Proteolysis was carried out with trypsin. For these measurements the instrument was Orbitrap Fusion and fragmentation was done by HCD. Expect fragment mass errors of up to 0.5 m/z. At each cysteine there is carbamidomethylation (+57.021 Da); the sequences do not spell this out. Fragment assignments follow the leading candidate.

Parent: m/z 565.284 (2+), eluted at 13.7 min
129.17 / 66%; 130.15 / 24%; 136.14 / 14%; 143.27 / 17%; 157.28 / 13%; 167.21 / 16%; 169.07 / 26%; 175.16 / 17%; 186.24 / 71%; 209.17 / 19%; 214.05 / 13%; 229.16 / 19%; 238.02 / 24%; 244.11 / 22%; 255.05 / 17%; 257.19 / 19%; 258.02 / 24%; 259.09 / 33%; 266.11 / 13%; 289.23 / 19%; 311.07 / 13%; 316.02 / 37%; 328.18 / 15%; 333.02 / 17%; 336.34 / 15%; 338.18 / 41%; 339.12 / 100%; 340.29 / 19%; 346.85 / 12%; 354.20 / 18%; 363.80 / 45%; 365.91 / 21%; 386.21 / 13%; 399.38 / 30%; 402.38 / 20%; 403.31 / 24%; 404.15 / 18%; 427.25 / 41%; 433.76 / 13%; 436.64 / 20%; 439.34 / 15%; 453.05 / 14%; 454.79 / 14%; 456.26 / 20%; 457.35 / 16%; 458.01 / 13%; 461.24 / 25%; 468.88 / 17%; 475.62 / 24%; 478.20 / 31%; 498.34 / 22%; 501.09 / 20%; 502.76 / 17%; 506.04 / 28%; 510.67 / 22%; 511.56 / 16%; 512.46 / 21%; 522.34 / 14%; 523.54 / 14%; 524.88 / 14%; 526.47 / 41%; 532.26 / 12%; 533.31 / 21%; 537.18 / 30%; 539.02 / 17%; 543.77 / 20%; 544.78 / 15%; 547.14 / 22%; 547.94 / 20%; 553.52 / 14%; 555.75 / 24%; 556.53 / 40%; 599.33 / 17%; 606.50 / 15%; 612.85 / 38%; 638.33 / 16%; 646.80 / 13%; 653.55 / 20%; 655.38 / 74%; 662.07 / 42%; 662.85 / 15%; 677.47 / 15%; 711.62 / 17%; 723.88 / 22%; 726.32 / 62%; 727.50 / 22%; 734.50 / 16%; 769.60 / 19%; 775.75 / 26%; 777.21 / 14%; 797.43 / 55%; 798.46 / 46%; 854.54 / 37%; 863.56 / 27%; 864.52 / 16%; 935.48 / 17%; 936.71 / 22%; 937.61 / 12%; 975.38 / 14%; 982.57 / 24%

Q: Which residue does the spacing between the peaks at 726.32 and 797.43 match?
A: It works out to 71.11, which fits alanine (A) (residue mass 71.04).

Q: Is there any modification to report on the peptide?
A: No modification to report.

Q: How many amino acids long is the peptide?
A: It contains 12 residues.

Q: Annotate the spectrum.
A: 129.17 = a1, 257.19 = a3, 259.09 = y2-NH3, 338.18 = b4-H2O, 339.12 = b4-NH3, 363.80 = b8++, 386.21 = y4-H2O, 404.15 = y4, 427.25 = b5, 526.47 = b6, 556.53 = prec-H2O++, 638.33 = b7-NH3, 655.38 = b7, 726.32 = b8, 727.50 = b8 M+1, 797.43 = b9, 854.54 = b10, 982.57 = b11

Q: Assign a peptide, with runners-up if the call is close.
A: RAGAAVEAAGQE 99%

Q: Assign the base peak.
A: The identity of the m/z 339.12 peak is b4-NH3: the first 4 residues (RAGA), charge 1+ after loss of ammonia.